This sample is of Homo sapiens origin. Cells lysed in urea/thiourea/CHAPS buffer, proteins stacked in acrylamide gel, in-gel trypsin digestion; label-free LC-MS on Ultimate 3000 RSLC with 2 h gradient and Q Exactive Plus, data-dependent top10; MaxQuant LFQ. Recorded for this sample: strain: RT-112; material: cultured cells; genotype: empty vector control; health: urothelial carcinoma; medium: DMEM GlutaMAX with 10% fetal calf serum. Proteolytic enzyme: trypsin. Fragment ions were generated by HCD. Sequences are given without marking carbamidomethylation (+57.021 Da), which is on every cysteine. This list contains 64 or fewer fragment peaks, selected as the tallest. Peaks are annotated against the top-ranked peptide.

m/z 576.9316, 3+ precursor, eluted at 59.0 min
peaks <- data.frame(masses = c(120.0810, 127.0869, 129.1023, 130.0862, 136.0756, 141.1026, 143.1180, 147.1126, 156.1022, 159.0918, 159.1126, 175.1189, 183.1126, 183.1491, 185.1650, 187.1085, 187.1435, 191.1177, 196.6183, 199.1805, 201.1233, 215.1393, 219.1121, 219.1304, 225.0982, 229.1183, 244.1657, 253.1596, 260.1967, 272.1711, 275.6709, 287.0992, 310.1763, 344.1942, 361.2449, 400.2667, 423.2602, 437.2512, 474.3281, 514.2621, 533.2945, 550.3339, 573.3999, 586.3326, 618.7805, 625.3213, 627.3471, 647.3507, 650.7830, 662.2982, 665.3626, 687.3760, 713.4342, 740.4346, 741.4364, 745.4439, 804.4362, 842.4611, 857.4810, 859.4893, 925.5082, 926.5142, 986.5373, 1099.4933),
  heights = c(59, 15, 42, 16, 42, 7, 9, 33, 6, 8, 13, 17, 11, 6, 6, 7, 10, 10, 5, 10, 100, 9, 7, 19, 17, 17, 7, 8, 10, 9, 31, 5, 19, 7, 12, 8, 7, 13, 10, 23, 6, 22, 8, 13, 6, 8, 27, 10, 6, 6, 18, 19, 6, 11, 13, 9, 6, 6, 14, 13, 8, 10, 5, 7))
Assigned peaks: 120.0810 = F immonium | 129.1023 = y1-H2O | 130.0862 = y1-NH3 | 136.0756 = Y immonium | 147.1126 = y1 | 201.1233 = a2 | 229.1183 = b2 | 310.1763 = y2 | 423.2602 = y3 | 618.7805 = y10-CH4SO^2 | 625.3213 = y5 | 650.7830 = y10^2 | 1099.4933 = y9-CH4SO
ID: DLISHDEM[Oxidation]FSDIYK
Confidence in the match: good, 90%
Modifications: oxidation on M8
Precursor error: +1.0 ppm
Matched intensity: 39%
Backbone bonds with an ion: 6 of 13
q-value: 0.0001
Source protein: Translationally-controlled tumor protein (TPT1, P13693)
Protein positions: 6-19
Protein's organism: Homo sapiens
Neutral mass: 1727.773 Da
Residues whose order the peaks leave open: D1-L2, I3-S4, H5-F9, S10-D11